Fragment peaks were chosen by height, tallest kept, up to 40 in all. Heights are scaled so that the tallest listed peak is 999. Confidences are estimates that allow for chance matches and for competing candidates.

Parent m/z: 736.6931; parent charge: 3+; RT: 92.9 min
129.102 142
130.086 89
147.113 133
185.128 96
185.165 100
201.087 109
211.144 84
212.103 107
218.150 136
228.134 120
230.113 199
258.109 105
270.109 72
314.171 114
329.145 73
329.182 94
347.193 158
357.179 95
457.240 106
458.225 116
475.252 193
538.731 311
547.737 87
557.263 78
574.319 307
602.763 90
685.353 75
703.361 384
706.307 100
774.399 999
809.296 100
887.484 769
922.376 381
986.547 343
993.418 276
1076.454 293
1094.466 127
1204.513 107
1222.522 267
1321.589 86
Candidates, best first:
1. LPMFGC(+57.02)TDATQVLAEVQEAK (prob. 0.98)
Calculated monoisotopic mass: 2207.0602 Da
Matched intensity: 89%
Bonds covered: 14 of 19
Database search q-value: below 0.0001
Neutral mass: 2207.057 Da
Peak labels:
y7	774.399
y8	887.484
y6	703.361
b8	922.376
y9	986.547
y5	574.319
b10-H2O	1076.454
b9	993.418
b11	1222.522
int. TQ	230.113
y4	475.252
y3	347.193
y1-H2O	129.102
y2	218.150
y1	147.113
b10	1094.466
int. QV	228.134
y4-NH3	458.225
int. LAE	314.171
int. AE	201.087
int. TQ-H2O	212.103
b11-H2O	1204.513
y4-H2O	457.240
int. QE	258.109
b6	706.307
int. LA	185.128
int. EVQ	357.179
y3-H2O	329.182
y1-NH3	130.086
b12	1321.589
b2	211.144
y6-H2O	685.353
int. QEA	329.145

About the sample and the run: Origin (species): Solanum lycopersicum. Proteolytic enzyme: trypsin. Instrument used: Q Exactive.